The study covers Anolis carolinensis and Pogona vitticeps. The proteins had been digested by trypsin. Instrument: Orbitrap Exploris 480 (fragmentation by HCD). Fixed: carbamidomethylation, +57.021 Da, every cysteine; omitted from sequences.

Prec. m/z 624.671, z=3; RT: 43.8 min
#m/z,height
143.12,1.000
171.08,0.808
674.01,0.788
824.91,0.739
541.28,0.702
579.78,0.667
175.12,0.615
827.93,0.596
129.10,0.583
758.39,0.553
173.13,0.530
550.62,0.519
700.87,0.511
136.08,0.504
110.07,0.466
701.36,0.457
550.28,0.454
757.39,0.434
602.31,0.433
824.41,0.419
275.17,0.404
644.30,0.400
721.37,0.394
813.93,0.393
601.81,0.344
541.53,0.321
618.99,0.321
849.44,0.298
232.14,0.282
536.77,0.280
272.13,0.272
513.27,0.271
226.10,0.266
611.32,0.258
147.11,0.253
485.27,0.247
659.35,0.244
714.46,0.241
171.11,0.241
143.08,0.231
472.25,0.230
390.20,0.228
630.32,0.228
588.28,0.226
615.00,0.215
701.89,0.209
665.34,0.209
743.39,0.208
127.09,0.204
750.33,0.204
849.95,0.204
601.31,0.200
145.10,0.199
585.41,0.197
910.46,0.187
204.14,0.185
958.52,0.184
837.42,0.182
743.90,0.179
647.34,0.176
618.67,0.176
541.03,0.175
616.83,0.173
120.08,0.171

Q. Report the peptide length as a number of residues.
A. Length: 16 residues.

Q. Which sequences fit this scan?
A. SIRDASQREDELILAR
Probability correct: 99%
Competing matches: nothing close

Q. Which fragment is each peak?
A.
173.13  a2
175.12  y1
472.25  b4
513.27  b9-H2O++
579.78  b10++
585.41  y5
618.67  precursor-H2O+++
618.99  precursor-NH3+++
630.32  b6
644.30  b11++
700.87  y12++
714.46  y6
757.39  b13++
758.39  b7
813.93  b14++
827.93  y14-NH3++
849.44  b15++
958.52  y8

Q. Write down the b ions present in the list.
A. b4, b6, b7, b10, b11, b13, b14 and b15.